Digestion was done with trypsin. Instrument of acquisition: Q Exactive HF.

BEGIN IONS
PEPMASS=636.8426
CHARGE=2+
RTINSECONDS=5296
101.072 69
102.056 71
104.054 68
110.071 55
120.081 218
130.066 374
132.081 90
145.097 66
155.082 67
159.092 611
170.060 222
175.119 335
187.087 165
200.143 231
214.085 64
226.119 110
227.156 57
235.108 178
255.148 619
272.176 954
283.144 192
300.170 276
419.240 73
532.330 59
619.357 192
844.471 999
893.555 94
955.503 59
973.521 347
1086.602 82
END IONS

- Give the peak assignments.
  y1 at 175.119; y3 at 419.240; y4 at 532.330; y5 at 619.357; y7 at 844.471; y8 at 973.521; y9 at 1086.602; b2 at 300.170; y8-H2O at 955.503; a2 at 272.176; internal PQ at 226.119; Q immonium at 101.072; E immonium at 102.056; M immonium at 104.054; W immonium at 159.092

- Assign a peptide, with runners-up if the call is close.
  WLEPQSLMLR, probability 0.99

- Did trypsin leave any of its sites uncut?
  No missed cleavages.

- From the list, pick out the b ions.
  b2.